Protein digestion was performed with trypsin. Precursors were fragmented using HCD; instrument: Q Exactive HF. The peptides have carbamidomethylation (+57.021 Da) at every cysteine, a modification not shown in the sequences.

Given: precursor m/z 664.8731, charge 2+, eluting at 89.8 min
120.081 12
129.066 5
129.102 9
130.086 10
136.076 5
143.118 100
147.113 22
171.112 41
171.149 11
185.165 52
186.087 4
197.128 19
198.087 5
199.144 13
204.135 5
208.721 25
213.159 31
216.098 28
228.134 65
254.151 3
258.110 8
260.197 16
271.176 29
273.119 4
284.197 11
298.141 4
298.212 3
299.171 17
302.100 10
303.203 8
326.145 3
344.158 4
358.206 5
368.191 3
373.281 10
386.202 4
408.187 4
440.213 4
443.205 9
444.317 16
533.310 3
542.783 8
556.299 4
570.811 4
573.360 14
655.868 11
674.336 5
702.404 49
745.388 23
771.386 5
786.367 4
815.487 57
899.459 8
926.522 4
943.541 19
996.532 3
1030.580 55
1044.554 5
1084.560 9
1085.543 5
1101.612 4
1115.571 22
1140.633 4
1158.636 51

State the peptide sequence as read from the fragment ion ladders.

The 2+ precursor ion, m/z 664.8731, has neutral mass 1327.732 Da.

y ladder, read from the C-terminal end, beginning with water plus a proton (19.018):
y1 147.113: +128.095 = K
y2 260.197: +113.084 = L/I
y3 373.281: +113.084 = L/I
y4 444.317: +71.036 = A
y5 573.360: +129.043 = E
y6 702.404: +129.044 = E
y7 815.487: +113.083 = L/I
y8 943.541: +128.054 = Q
y9 1030.580: +87.039 = S
y10 1101.612: +71.032 = A
y11 1158.636: +57.024 = G
From the last y ion to the intact peptide (MH+): 170.10 = perhaps A + V, or G + L/I (order unknown)

b ions read from the N-terminal end; the starting point is a proton (1.007):
b2 171.112: +170.105 = perhaps A + V, or G + L/I (order unknown)
b3 228.134: +57.022 = G
b4 299.171: +71.037 = A
b5 386.202: +87.031 = S

Combined: [170.105 Da]GASQLEEALLK. These steps give only the mass of each gap. Mass does not tell L from I, so L stands for either.

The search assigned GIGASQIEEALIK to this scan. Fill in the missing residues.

Gap 170.105 -> GI (170.106)
Calculated mass 1327.735 Da; observed 1327.732 Da.

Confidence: 99%
Assigned peaks:
129.066  internal GA
129.102  y1-H2O
130.086  y1-NH3
143.118  a2
147.113  y1
171.112  b2
198.087  internal SQ-H2O
216.098  internal SQ
228.134  b3
260.197  y2
271.176  a4
298.212  internal ALI
299.171  b4
344.158  internal GASQ
358.206  a5
368.191  b5-H2O
373.281  y3
386.202  b5
444.317  y4
570.811  y11-H2O 2+
573.360  y5
655.868  parent-H2O 2+
702.404  y6
815.487  y7
926.522  y8-NH3
943.541  y8
1030.580  y9
1101.612  y10
1140.633  y11-H2O
1158.636  y11